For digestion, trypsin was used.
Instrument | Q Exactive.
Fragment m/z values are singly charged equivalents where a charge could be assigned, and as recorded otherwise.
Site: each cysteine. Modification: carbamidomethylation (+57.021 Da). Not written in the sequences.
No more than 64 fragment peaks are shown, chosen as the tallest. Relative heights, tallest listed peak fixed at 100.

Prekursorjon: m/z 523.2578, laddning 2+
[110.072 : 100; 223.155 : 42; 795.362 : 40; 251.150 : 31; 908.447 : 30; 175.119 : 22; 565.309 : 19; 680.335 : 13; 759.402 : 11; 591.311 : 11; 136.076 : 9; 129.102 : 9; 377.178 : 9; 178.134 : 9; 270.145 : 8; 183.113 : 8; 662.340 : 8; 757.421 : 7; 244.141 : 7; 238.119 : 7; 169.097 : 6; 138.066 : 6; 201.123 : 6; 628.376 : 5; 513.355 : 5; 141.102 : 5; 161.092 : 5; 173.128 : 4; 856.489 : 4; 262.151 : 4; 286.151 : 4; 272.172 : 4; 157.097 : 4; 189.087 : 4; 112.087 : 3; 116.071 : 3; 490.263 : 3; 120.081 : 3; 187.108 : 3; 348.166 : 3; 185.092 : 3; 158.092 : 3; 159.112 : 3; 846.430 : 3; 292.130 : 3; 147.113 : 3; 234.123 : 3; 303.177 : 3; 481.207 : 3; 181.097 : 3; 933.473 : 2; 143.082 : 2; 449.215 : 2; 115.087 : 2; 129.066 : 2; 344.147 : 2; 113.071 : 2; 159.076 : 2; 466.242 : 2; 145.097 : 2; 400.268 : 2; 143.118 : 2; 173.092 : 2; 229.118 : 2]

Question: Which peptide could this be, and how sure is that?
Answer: HLDDVYQR, 0.99

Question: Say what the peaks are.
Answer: 110.072 = H immonium | 223.155 = a2 | 795.362 = y6 | 251.150 = b2 | 908.447 = y7 | 175.119 = y1 | 565.309 = y4 | 680.335 = y5 | 136.076 = Y immonium | 201.123 = int(LD-CO) | 286.151 = y2-NH3 | 112.087 = R-NH3 immonium | 348.166 = b3-H2O | 158.092 = y1-NH3 | 292.130 = int(YQ) | 303.177 = y2 | 481.207 = b4 | 449.215 = y3-NH3 | 344.147 = int(LDD) | 466.242 = y3 | 229.118 = int(LD)